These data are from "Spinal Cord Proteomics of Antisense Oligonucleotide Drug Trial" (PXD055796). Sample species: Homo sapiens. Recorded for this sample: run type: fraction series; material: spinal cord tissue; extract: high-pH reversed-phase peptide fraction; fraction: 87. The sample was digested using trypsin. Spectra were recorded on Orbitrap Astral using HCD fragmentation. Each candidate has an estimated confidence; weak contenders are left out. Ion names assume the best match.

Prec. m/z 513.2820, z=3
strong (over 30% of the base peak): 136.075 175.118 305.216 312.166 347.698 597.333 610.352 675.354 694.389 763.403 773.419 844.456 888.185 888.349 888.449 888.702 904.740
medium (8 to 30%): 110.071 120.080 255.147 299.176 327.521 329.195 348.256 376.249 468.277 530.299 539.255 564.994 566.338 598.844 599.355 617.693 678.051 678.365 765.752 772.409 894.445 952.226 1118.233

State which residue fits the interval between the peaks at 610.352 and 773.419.
The residue mass of tyrosine (Y) is 163.063, which matches the gap of 163.067.

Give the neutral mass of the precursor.
1536.824 Da [(m/z − 1.00728) × 3].

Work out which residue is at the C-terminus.
Arginine [R].

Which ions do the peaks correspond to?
[(175.12, "y1 +R"), (597.33, "y5"), (299.18, "y5(2+)"), (694.39, "y6 +P"), (347.70, "y6(2+)"), (610.35, "b3 +[TMTpro]-FGT"), (773.42, "b4 +Y"), (844.46, "b5 +A"), (255.15, "y2-NH3"), (120.08, "imm(F)"), (136.08, "imm(Y)"), (305.22, "whole tag")]

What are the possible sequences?
[TMTpro]-FGTYAPPEVPR - 0.99

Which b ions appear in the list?
b3, b4 and b5.

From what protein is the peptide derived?
Aldo-keto reductase family 1 member C3 (AKR1C3, P42330), residues 21 to 31; the same sequence is also encoded elsewhere (other genes: 1).

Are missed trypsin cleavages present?
None.